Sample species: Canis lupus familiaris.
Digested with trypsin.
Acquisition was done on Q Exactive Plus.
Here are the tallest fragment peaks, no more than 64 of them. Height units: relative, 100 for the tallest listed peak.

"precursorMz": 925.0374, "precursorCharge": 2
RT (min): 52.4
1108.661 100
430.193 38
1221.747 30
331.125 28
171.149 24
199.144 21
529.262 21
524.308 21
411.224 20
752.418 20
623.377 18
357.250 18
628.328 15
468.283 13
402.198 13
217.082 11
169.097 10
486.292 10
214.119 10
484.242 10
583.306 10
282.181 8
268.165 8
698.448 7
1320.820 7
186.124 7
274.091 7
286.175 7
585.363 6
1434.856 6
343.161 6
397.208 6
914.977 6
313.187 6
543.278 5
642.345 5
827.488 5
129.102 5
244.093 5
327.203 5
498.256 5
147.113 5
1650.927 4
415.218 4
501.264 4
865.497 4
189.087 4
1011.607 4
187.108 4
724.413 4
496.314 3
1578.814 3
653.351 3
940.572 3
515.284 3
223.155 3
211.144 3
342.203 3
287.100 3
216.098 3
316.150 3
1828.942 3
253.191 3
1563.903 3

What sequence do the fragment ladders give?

For precursor m/z 925.0374 and charge 2+: neutral mass 1848.060 Da.

With water plus a proton (19.018) as the starting point, the y ladder from the C-terminus reads:
y1 147.113: +128.095 = K
y3 357.250: +210.137 = possibly L/I + P (order not shown)
y4 486.292: +129.042 = E
y5 585.363: +99.071 = V
y6 698.448: +113.085 = L/I
y7 827.488: +129.040 = E
y8 940.572: +113.084 = L/I
y9 1011.607: +71.035 = A
y10 1108.661: +97.054 = P
y11 1221.747: +113.086 = L/I
y12 1320.820: +99.073 = V
y13 1434.856: +114.036 = N
y14 1563.903: +129.047 = E
y15 1650.927: +87.024 = S
Difference between MH+ and the last y ion: 198.14 = perhaps V + V

b series (read from the N-terminus; start 1.007, a proton):
b2 199.144: +198.137 = perhaps V + V
b3 286.175: +87.031 = S
b4 415.218: +129.043 = E
b5 529.262: +114.044 = N
b6 628.328: +99.066 = V

Combined: <198.137>SENVLPALELVE<210.137>K. These steps give only the mass of each gap. L stands for leucine or isoleucine, which have the same mass.

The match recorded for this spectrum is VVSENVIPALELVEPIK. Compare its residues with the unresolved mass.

Gap 198.137 -> VV (198.137)
Gap 210.137 -> PI (210.137)
Total: 1848.061 Da calculated, 1848.060 Da from the precursor.

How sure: 0.99
Assigned peaks: 147.113 -> y1, 357.250 -> y3, 486.292 -> y4, 585.363 -> y5, 698.448 -> y6, 827.488 -> y7, 940.572 -> y8, 1011.607 -> y9, 1108.661 -> y10, 1221.747 -> y11, 1320.820 -> y12, 1434.856 -> y13, 1563.903 -> y14, 1650.927 -> y15, 199.144 -> b2, 286.175 -> b3, 415.218 -> b4, 529.262 -> b5, 628.328 -> b6, 129.102 -> y1-H2O, 468.283 -> y4-H2O, 268.165 -> b3-H2O, 397.208 -> b4-H2O, 171.149 -> a2, 501.264 -> a5, 169.097 -> int. PA, 186.124 -> int. NV-CO, 187.108 -> int. VS, 189.087 -> int. SE-CO, 211.144 -> int. IP, 214.119 -> int. NV, 216.098 -> int. EN-CO, 217.082 -> int. SE, 244.093 -> int. EN, 282.181 -> int. IPA, 316.150 -> int. VSE, 327.203 -> int. NVI, 331.125 -> int. SEN, 342.203 -> int. ELV, 343.161 -> int. ENV, 411.224 -> int. PALE, 430.193 -> int. VSEN, 524.308 -> int. PALEL, 623.377 -> int. PALELV